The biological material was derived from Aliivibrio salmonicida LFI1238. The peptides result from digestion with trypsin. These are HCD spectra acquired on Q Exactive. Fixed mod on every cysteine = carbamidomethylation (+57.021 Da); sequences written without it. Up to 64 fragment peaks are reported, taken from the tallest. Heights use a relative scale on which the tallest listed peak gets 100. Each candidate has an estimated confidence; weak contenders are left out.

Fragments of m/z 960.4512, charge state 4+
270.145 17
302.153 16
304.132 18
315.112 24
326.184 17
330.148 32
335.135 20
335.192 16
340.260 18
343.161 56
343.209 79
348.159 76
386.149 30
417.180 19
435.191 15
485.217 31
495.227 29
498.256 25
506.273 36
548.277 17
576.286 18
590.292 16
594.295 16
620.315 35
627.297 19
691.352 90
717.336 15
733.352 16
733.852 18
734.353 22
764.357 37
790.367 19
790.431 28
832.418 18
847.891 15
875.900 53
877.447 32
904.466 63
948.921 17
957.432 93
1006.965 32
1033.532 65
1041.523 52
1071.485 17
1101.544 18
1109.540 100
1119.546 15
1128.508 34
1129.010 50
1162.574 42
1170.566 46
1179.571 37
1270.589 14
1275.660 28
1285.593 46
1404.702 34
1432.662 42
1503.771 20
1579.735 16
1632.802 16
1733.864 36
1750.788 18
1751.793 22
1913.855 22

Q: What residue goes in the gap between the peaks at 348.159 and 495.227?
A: A residue mass of 147.068, that of phenylalanine (F), matches the observed gap of 147.068.

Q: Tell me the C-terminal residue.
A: That is arginine (R).

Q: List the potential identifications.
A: M(+15.99)TVFVKDLNDFGTVNEVYGNFFDEHNVANYPAR
How sure: secure

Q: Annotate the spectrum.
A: y3 at 343.209; y4 at 506.273; y5 at 620.315; y6 at 691.352; y8 at 904.466; y9 at 1041.523; y10 at 1170.566; y11 at 1285.593; y12 at 1432.662; y13 at 1579.735; y13^2 at 790.367; y15 at 1750.788; y15^2 at 875.900; y16 at 1913.855; y16^2 at 957.432; y17^2 at 1006.965; y18^2 at 1071.485; y19^2 at 1128.508; b3 at 348.159; b4 at 495.227; b5 at 594.295; b10 at 1179.571; b10^2 at 590.292; y3-17 at 326.184; y16-17^2 at 948.921; b3-18 at 330.148; b5-18 at 576.286; b13-18^2 at 733.852; YGN internal at 335.135; DLN internal at 343.161; b13-18^2 13C at 734.353; y19^2 13C at 1129.010; y15 13C at 1751.793
Probable second peptide in the scan: ILLSSM(+15.99)PGCAVTEVEIEGVLHEYSTK, charge 3, m/z 960.15; its peaks: y3 at 335.192; b3 at 340.260; y4 at 498.256; y5 at 627.297; y6 at 764.357; y7 at 877.447; y9 at 1033.532; y10 at 1162.574; y11 at 1275.660; y12 at 1404.702; y13 at 1503.771; y14 at 1632.802; y15 at 1733.864